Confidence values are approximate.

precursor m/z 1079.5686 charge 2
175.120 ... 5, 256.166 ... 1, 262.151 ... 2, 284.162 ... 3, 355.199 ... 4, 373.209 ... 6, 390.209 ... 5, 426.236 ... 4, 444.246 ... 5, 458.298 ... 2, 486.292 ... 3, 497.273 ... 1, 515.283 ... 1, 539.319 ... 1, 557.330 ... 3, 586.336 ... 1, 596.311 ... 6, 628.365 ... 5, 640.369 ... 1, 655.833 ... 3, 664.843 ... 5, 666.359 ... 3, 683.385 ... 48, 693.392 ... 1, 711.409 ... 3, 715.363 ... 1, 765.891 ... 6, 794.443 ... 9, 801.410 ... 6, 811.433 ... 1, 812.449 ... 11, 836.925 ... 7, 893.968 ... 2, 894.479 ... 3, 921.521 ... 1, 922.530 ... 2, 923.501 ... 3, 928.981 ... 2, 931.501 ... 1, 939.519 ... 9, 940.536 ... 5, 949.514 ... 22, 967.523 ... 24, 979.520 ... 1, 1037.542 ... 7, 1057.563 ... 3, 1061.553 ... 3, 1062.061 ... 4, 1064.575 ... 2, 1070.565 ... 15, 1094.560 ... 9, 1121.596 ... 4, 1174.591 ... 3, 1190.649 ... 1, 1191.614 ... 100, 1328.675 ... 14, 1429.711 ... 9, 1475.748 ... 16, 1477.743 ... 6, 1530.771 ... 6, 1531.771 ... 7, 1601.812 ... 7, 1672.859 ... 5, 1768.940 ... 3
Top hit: LSTALAATTHPGPQ(deam)QPPVGASR
Est. probability: 0.75
Not ruled out: LSTALAATTHPGPQQ(deam)PPVGASR (confidence 0.25)
Localization is not certain.
Ions assigned under the best match:
1191.614,y12
683.385,y7
967.523,b10
949.514,b10-18
1475.748,b15
1070.565,parent-18^2
1328.675,y13
812.449,b9-18
1094.560,y11
1429.711,y14
1037.542,y10
1531.771,y15 iso1
836.925,y17^2
1601.812,y16
1530.771,y15
373.209,b4
765.891,y15^2
596.311,y12^2
801.410,y16^2
1672.859,y17
390.209,y4
628.365,b7
175.120,y1
664.843,y13^2
355.199,b4-18
1121.596,b12
284.162,b3-18
666.359,y7-17
1174.591,y12-17
557.330,b6
711.409,b8-18
655.833,y13-18^2
486.292,b5
1768.940,b18
262.151,y2
928.981,y19^2
1064.575,b11
458.298,a5
586.336,y6
979.520,y20^2
256.166,int. ALA
715.363,y14^2
539.319,b6-18

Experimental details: Source species: Homo sapiens. Proteins were cut into peptides with trypsin. The fragmentation method was HCD.